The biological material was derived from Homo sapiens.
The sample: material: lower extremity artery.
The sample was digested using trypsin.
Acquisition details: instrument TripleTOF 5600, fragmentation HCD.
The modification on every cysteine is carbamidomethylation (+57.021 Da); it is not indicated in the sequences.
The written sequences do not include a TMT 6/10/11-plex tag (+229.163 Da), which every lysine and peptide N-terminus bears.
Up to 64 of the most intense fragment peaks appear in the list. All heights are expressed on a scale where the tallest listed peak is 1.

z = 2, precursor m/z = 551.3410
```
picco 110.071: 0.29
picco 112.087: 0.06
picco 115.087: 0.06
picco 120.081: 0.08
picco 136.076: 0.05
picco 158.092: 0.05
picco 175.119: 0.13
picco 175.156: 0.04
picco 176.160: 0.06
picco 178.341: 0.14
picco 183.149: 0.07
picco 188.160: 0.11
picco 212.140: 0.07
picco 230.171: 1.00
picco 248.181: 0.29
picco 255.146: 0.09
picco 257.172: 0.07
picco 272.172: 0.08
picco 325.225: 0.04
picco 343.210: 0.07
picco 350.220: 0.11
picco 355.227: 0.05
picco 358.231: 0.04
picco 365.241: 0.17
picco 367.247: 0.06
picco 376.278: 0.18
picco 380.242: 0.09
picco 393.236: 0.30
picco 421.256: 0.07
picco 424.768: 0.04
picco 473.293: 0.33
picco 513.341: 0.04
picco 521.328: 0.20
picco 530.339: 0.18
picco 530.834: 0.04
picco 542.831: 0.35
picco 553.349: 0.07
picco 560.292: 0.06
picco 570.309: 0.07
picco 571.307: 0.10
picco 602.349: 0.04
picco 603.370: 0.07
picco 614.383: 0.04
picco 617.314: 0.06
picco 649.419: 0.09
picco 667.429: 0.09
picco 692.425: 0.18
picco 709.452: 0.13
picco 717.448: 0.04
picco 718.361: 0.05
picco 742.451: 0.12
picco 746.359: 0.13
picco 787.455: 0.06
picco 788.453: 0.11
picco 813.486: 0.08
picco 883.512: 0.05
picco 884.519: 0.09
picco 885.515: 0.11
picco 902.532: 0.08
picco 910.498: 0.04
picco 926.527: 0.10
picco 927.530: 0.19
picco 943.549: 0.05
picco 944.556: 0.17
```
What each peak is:
175.119  y1
272.172  y2
343.210  y3
709.452  y6
355.227  y6^2
393.236  b1
603.370  b3
380.242  b4^2
158.092  y1-NH3
255.146  y2-NH3
692.425  y6-NH3
742.451  b4-NH3
813.486  b5-NH3
365.241  a1
542.831  p-NH3^2
367.247  int PIR
112.087  imm R-NH3
136.076  imm Y
230.171  cleaved tag
Candidate: YPIRAPR
Match confidence: 99%
Runners-up: none found
Modified residues: only the fixed ones; Chemical formula: C48[13C]4H85N14[15N]O11; Calculated mass: 1100.6658 Da; Precursor error: +1.5 ppm; Cleavages seen: 5 of 6; From protein: Versican core protein (VCAN, P13611); Taxon: Homo sapiens; Neutral mass: 1100.667 Da